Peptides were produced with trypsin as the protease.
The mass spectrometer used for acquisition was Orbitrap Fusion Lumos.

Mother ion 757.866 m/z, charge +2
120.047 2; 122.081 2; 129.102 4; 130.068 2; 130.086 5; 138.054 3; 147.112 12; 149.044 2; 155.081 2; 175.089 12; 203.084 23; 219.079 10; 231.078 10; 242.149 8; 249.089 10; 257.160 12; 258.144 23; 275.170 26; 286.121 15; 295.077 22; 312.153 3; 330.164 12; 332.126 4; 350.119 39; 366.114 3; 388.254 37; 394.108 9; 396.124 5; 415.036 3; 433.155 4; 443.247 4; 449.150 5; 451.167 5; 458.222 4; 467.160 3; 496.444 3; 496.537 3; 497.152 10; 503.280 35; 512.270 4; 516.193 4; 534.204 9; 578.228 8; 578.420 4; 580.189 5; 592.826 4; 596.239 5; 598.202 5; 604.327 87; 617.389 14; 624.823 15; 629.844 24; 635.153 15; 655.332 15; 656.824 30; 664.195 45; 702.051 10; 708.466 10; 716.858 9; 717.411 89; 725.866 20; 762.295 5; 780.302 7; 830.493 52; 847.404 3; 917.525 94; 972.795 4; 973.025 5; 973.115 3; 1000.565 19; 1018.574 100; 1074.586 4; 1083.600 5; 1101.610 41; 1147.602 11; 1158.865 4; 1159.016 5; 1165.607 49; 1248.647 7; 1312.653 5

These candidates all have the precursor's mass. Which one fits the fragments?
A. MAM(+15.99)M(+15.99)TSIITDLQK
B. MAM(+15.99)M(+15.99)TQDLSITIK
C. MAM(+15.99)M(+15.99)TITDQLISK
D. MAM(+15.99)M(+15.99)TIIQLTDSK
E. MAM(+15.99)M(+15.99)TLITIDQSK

Final answer: A, MAM(+15.99)M(+15.99)TSIITDLQK. Looking at matched b and y ions, we get 16 for A, 10 for B, 10 for C, 10 for D and 10 for E.

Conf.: 0.99
Peak assignments: 129.102 -> y1-H2O; 130.086 -> y1-NH3; 147.112 -> y1; 175.089 -> a2; 203.084 -> b2; 219.079 -> int. AM(+15.99); 231.078 -> int. M(+15.99)T-H2O; 242.149 -> int. LQ; 249.089 -> int. M(+15.99)T; 257.160 -> y2-H2O; 258.144 -> y2-NH3; 275.170 -> y2; 286.121 -> b3-CH4SO; 295.077 -> int. M(+15.99)M(+15.99); 312.153 -> int. ITD-H2O; 330.164 -> int. ITD; 350.119 -> b3; 366.114 -> int. AM(+15.99)M(+15.99); 388.254 -> y3; 396.124 -> int. M(+15.99)M(+15.99)T; 433.155 -> b4-CH4SO; 443.247 -> int. IITD; 458.222 -> int. TDLQ; 467.160 -> int. AM(+15.99)M(+15.99)T; 497.152 -> b4; 503.280 -> y4; 534.204 -> b5-CH4SO; 580.189 -> b5-H2O; 598.202 -> b5; 604.327 -> y5; 624.823 -> y11-CH4SO++; 656.824 -> y11++; 717.411 -> y6; 725.866 -> parent-CH4SO++; 780.302 -> b7-H2O; 830.493 -> y7; 847.404 -> b8-CH4SO; 917.525 -> y8; 1000.565 -> y9-H2O; 1018.574 -> y9; 1101.610 -> y10-CH4SO; 1147.602 -> y10-H2O; 1165.607 -> y10; 1248.647 -> y11-CH4SO; 1312.653 -> y11